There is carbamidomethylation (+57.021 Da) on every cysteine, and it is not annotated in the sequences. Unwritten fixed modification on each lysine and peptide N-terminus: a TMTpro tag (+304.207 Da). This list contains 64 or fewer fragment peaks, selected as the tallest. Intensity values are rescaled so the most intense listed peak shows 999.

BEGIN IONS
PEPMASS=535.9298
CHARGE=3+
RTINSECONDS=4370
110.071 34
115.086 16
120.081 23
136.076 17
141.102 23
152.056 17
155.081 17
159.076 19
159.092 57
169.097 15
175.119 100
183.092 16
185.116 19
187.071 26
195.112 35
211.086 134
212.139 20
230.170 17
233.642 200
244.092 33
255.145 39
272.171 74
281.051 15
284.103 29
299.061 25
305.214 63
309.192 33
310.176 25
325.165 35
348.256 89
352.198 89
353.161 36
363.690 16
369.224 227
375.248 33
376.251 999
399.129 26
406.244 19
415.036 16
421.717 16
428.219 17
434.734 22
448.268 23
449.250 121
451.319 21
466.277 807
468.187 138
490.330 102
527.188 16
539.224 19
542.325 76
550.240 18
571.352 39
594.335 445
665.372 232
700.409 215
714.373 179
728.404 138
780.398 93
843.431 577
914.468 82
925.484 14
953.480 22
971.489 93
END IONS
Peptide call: APS(ph)WDAGAPPPR
Match confidence: 0.99
Mods: phosphorylation on S3
Elemental formula: C63[13C]7H106N17[15N]2O22P
Calculated mass: 1604.7673 Da
Precursor mass error: +0.2 ppm
Bonds covered: 8 of 11
Source protein: G protein-regulated inducer of neurite outgrowth 1 (Gprin1, A0A8I6AJM0)
Location: 696-707
Organism: Rattus norvegicus
Ions assigned: 141.102 is AP-CO internal; 159.076 is DA-CO internal; 159.092 is W immonium; 169.097 is AP internal; 175.119 is y1; 185.116 is y3 2+; 187.071 is DA internal; 195.112 is PP internal; 233.642 is y4 2+; 244.092 is DAG internal; 255.145 is y2-NH3; 272.171 is y2; 305.214 is whole tag; 348.256 is a1; 352.198 is y3-NH3; 369.224 is y3; 376.251 is b1; 448.268 is y4-H2O; 449.250 is y4-NH3; 466.277 is y4; 542.325 is b3-H3PO4; 594.335 is y6; 665.372 is y7; 728.404 is b4-H3PO4; 780.398 is y8; 843.431 is b5-H3PO4; 914.468 is b6-H3PO4; 971.489 is b7-H3PO4

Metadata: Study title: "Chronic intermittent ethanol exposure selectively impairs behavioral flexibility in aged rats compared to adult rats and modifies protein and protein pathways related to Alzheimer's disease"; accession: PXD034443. The sample was obtained from Rattus norvegicus. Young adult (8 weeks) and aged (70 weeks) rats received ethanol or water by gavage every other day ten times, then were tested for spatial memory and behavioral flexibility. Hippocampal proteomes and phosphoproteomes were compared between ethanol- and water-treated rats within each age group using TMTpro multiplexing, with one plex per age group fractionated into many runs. Recorded for this sample: material: hippocampus; time: young adult (8 weeks old at start); extract: phosphopeptide enrichment; tmt mix: ethanol gavage and water gavage rats; fraction: 10. Proteins were proteolysed with trypsin. The experiment used Q Exactive HF as its mass spectrometer.